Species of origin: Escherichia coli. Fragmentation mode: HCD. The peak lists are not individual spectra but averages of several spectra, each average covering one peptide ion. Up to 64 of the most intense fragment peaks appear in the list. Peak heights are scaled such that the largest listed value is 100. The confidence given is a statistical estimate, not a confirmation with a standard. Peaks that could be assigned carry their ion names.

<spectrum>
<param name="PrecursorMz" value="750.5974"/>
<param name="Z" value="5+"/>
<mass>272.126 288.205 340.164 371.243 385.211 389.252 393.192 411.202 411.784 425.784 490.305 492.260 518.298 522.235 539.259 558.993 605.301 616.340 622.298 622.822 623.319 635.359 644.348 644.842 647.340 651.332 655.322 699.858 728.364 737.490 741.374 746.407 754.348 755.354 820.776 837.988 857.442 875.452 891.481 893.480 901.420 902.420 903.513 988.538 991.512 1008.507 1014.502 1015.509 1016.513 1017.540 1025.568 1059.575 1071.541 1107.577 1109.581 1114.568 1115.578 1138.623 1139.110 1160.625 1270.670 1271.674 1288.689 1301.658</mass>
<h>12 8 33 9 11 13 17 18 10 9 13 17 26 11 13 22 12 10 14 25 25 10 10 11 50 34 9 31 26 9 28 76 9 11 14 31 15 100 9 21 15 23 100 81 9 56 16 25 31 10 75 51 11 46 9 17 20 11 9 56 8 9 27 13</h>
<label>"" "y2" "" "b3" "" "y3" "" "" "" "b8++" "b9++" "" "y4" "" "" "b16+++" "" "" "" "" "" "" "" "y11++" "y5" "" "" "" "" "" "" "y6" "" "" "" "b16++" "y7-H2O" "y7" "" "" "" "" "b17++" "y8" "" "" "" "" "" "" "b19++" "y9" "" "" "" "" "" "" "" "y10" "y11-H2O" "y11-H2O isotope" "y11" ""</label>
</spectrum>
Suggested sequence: NKKPVVALESTIISHGMPFPQN(deam)AQTAIEVEETIR
Posterior probability: 0.98
Other possibilities: -
Elemental formula: C165H270N44O53S
Calculated mass: 3747.9506 Da
Intensity explained: 51%
Bonds covered: 16 of 33
Source protein: Pseudouridine-5'-phosphate glycosidase (psuG, P33025)
Protein positions: 23-56
Order not fixed by the main ion series: N1-K3, P4-L8, S10-G16, P18-F19, P20-A23, I33-R34